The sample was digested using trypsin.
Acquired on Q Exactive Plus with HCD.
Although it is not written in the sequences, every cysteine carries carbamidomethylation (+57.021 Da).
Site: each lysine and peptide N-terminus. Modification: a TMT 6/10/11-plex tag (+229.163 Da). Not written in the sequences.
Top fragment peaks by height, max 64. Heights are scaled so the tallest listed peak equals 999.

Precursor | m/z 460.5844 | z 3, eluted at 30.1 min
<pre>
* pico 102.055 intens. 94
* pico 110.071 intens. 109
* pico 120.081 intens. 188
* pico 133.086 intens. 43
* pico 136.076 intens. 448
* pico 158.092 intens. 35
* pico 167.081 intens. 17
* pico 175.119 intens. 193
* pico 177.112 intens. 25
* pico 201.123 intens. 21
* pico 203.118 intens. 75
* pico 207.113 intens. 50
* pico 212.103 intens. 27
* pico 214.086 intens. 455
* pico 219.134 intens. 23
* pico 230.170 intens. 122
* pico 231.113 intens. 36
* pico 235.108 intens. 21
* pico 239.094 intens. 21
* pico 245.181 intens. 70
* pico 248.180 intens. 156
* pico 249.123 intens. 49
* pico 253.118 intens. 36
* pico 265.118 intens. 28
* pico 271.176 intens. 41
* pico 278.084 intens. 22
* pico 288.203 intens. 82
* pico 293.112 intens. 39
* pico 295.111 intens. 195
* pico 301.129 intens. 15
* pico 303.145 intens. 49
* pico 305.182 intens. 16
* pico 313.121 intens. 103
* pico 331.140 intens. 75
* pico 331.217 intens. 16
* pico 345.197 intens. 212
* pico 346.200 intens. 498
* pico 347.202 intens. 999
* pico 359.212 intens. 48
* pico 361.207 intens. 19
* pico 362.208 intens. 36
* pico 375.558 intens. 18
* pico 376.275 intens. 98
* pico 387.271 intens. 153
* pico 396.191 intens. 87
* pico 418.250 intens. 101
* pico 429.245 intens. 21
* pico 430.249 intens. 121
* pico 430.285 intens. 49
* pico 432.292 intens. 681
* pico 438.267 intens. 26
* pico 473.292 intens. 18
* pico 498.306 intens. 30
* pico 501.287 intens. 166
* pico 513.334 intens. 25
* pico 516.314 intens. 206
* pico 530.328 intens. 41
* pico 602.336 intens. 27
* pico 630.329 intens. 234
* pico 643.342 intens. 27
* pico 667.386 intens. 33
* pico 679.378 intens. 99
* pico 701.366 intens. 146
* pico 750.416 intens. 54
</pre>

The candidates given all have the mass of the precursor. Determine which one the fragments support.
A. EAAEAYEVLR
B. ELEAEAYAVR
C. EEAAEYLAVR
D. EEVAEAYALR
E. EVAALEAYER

Chosen: A (EAAEAYEVLR). Matching b and y ions: 11 for A, 2 for B, 4 for C, 3 for D and 2 for E.

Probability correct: 0.99
Peak assignments: 102.055 -> immonium E, 136.076 -> immonium Y, 158.092 -> y1-NH3, 175.119 -> y1, 230.170 -> whole tag, 271.176 -> y2-NH3, 288.203 -> y2, 331.217 -> a1, 359.212 -> b1, 387.271 -> y3, 430.249 -> b2, 473.292 -> a3, 498.306 -> y4-H2O, 501.287 -> b3, 516.314 -> y4, 602.336 -> a4, 630.329 -> b4, 679.378 -> y5, 701.366 -> b5, 750.416 -> y6